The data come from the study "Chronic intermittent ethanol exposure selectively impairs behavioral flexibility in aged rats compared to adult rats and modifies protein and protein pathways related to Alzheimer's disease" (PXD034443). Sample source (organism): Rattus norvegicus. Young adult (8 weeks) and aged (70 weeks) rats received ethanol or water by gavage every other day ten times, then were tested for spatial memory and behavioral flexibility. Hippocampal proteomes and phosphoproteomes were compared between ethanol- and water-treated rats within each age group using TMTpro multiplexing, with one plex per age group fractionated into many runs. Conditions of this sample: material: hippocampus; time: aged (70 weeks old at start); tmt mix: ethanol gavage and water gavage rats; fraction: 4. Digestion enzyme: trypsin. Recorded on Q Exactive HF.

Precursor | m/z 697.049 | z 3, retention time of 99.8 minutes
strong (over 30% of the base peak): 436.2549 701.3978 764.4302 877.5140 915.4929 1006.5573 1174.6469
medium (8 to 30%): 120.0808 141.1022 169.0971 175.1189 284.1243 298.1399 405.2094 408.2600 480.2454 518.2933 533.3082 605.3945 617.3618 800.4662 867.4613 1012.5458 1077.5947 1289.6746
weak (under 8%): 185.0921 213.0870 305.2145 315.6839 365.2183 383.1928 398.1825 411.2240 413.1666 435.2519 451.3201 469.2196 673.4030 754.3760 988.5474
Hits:
  [TMTpro]-MPPAVDPAELFVLTER: very strong
Modified residues: a TMTpro tag on the N-terminus
Elemental formula: C89[13C]7H154N20[15N]2O27S
Theoretical neutral mass: 2088.1250 Da
Share of listed intensity explained: 91%
Backbone bonds with an ion: 13 of 15
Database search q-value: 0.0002
Measured neutral mass: 2088.125 Da
Matched peaks:
immonium F 120.0808
int PA-28 141.1022
int PA 169.0971
y1 175.1189
int DP-28 185.0921
int DP 213.0870
int DPA 284.1243
int PAE 298.1399
whole tag 305.2145
int PPAV 365.2183
int PAVD 383.1928
y3 405.2094
a1 408.2600
int PAEL 411.2240
int DPAE 413.1666
b1 436.2549
int PPAVD 480.2454
y4 518.2933
b2 533.3082
y5 617.3618
a4 673.4030
b4 701.3978
y6 764.4302
b5 800.4662
y7 877.5140
b6 915.4929
y8-18 988.5474
y8 1006.5573
b7 1012.5458
y9 1077.5947
y10 1174.6469
y11 1289.6746